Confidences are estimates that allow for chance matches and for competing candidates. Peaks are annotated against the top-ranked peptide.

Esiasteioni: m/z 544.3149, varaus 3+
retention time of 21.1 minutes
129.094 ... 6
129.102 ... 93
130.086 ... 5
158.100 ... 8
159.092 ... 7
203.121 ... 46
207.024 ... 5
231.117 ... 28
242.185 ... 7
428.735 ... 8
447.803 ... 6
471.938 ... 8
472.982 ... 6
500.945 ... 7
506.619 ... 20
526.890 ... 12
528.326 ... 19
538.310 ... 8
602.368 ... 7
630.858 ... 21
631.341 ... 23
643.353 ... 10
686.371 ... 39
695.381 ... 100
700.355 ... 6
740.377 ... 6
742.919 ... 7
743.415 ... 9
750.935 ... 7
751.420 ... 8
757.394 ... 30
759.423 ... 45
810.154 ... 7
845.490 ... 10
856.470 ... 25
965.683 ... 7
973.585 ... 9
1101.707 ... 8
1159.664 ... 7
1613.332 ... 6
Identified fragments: 602.368 y_5; 845.490 y_7 +KD; 973.585 y_8 +K; 1159.664 y_9 +W; 630.858 y_10(2+) +T; 695.381 y_11(2+) +E; 759.423 y_12(2+) +K; 506.619 y_12(3+); 242.185 b_2 +IK; 742.919 b_12(2+); 129.102 y_1-18; 130.086 y_1-17; 686.371 y_11-18(2+); 538.310 precursor-18(3+); 528.326 KKDR internal; 159.092 immonium W; 743.415 b_12(2+) isotope
Likeliest peptide: IKETWKKDRGLEK - very strong
PTMs: none
Elemental formula: C73H123N21O21
Monoisotopic mass: 1629.9202 Da
Precursor mass error: +1.6 ppm
Cleavages seen: 8 of 12
Protein: Retinoic acid early transcript 1E (RAET1E, Q8TD07)
Position in protein: 167-179
Neutral mass: 1629.923 Da
Residues the ladder does not order: K7-D8, R9-E12

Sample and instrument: Species sampled: Homo sapiens. Proteins were subjected to digestion with trypsin. The method of fragmentation was HCD.